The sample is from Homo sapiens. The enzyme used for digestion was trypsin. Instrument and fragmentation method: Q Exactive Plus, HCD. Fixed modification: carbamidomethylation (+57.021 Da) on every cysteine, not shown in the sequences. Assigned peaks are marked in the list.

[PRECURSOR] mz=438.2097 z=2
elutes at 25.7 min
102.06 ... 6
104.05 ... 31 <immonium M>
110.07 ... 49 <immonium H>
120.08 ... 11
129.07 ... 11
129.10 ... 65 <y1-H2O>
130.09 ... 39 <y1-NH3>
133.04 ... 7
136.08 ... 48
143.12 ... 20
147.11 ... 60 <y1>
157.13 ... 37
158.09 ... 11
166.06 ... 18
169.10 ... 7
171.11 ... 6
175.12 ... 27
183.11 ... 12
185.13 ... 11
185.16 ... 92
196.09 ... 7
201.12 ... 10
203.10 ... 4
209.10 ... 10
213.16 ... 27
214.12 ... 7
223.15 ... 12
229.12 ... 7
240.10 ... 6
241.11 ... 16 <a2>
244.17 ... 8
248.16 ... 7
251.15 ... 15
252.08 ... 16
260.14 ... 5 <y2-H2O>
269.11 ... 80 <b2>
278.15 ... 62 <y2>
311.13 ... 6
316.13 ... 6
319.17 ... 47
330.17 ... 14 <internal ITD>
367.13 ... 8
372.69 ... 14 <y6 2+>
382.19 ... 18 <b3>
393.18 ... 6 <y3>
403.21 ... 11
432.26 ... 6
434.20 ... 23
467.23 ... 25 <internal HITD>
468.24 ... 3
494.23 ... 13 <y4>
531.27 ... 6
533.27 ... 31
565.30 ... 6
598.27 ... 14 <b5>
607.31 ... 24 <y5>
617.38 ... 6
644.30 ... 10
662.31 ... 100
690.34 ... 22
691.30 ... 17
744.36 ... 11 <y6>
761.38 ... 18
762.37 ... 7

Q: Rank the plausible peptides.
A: {"MHITDMK": "near certain, 99%"}
Further peaks fit a co-eluting peptide: LVEVDSGR/2 at m/z 437.73, with y1 175.12, b2 213.16, y3 319.17, y4 434.20, y5 533.27, y6 662.31, y7 761.38